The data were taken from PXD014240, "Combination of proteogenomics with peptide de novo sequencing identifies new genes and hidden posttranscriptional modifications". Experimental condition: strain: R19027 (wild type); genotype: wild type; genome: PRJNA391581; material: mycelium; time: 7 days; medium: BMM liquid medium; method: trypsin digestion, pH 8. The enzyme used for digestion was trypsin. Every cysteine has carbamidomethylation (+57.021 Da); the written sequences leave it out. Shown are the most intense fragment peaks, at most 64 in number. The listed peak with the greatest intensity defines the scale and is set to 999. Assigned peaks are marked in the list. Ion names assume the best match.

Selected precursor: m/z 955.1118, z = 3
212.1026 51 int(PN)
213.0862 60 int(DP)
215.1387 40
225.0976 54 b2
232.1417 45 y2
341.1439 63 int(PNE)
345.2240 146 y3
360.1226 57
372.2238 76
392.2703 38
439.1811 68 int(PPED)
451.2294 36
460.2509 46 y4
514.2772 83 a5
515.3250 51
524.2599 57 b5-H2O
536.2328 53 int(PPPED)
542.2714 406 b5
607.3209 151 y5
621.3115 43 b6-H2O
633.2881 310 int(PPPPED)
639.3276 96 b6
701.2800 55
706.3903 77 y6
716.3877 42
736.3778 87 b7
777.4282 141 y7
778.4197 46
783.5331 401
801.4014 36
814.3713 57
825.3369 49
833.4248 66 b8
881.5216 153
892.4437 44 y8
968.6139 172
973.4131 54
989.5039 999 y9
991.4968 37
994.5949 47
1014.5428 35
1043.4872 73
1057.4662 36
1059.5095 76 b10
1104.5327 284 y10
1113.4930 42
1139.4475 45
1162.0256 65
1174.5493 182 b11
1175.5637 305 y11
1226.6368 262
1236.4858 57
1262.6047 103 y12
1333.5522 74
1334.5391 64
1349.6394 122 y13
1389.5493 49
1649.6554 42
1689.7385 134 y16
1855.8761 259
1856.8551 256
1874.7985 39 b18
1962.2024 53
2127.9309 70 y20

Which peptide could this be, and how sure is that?
HSIGFPPPPEDPNESSADPDAVFDLGR (secure, 99%)

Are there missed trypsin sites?
No missed cleavages.

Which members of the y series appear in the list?
y2, y3, y4, y5, y6, y7, y8, y9, y10, y11, y12, y13, y16 and y20.